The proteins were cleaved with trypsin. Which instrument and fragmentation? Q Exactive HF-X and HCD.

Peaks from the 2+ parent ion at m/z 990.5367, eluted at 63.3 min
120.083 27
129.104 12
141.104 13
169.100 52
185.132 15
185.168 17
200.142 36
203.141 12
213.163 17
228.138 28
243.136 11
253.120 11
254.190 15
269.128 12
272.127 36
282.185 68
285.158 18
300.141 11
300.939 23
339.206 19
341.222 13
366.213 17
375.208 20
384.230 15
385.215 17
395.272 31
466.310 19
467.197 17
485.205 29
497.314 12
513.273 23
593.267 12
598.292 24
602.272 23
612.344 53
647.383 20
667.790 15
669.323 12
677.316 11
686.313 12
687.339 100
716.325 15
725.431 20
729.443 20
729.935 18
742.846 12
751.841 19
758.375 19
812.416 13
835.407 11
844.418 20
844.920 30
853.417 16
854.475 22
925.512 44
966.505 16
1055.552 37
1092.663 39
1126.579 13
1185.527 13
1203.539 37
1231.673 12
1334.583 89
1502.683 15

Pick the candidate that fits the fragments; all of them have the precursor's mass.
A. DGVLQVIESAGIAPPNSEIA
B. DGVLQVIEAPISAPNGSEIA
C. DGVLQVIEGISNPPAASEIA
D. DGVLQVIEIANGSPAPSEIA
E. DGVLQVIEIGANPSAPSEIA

B, sequence DGVLQVIEAPISAPNGSEIA. Matched ions (b and y): 8 for A, 12 for B, 8 for C, 8 for D and 8 for E.

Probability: 0.99
Peaks accounted for: y2-H2O+ (185.13) | y2+ (203.14) | internal PNG (269.13) | b3+ (272.13) | internal API (282.19) | internal VLQ (341.22) | b4+ (385.22) | internal PNGSE (485.21) | b5+ (513.27) | internal PNGSEI (598.29) | b6+ (612.34) | y7-H2O+ (669.32) | y7+ (687.34) | b7+ (725.43) | y8+ (758.38) | b8+ (854.48) | b9+ (925.51) | y11+ (1055.55) | y12+ (1126.58)